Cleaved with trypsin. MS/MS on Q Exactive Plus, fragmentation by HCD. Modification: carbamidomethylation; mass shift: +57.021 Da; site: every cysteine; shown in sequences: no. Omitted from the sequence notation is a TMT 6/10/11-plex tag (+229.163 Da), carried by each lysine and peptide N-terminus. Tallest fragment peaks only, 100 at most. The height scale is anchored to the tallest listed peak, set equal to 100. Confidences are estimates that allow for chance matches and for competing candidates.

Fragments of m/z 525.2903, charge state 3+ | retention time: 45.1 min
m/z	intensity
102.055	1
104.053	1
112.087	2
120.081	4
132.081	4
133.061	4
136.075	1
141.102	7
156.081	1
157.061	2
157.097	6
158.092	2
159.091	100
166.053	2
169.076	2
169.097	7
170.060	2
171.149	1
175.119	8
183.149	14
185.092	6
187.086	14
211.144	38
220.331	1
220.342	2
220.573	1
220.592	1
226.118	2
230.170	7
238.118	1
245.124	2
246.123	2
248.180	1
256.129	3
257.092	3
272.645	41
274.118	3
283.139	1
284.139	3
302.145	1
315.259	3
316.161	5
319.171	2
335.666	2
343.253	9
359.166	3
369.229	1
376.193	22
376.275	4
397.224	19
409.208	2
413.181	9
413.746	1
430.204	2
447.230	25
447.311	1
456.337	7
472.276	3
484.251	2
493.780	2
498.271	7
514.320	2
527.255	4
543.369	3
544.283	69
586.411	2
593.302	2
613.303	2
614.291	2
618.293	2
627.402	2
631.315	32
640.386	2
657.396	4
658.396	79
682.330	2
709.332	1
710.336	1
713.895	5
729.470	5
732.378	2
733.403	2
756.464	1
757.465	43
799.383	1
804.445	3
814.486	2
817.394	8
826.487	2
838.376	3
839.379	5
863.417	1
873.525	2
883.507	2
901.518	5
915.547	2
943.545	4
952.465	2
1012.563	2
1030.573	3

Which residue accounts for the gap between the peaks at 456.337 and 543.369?
The gap equals 87.032 and corresponds to serine (S), which has a residue mass of 87.032.

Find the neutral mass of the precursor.
The m/z less the proton mass (1.00728), all multiplied by 3, is 1572.849 Da.

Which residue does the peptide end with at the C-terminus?
Arginine, i.e. R.

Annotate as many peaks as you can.
| m/z | ion |
|---|---|
| 159.091 | imm. W |
| 658.396 | b4 |
| 544.283 | y6 |
| 757.465 | b5 |
| 272.645 | y6 2+ |
| 631.315 | y7 |
| 447.230 | y5 |
| 376.193 | y4 |
| 343.253 | b1 |
| 817.394 | y8 |
| 175.119 | y1 |
| 169.097 | internal PA |
| 456.337 | b2 |
| 141.102 | internal PA-CO |
| 230.170 | tag ion |
| 185.092 | internal SP |
| 157.097 | internal SP-CO |
| 316.161 | y7 2+ |
| 729.470 | a5 |
| 943.545 | b6 |
| 527.255 | y6-NH3 |
| 359.166 | y4-NH3 |
| 543.369 | b3 |
| 1030.573 | b7 |
| 274.118 | internal WS |
| 315.259 | a1 |
| 256.129 | internal SPA |
| 915.547 | a6 |
| 1012.563 | b7-H2O |
| 158.092 | y1-NH3 |
| 226.118 | internal PAG |
| 319.171 | y3 |
| 246.123 | internal WS-CO |
| 613.303 | y7-H2O |
| 640.386 | b4-H2O |
| 430.204 | y5-NH3 |
| 614.291 | y7-NH3 |
| 112.087 | imm. R-NH3 |
| 245.124 | y2-NH3 |
| 302.145 | y3-NH3 |
| 283.139 | internal PAGG |
| 799.383 | y8-H2O |
| 238.118 | internal SPA-H2O |

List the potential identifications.
LLSDVWSPAGGSR (firm, 99%)

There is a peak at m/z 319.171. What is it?
That peak, m/z 319.171, is y3: the last 3 residues (GSR), charge 1+.

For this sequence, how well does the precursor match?
The error is +1.8 ppm, given a calculated m/z of 525.2894.

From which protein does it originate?
Hsp20/alpha crystallin family protein (DQK91_13530, A0A6P1ZIB0), residues 18 to 30.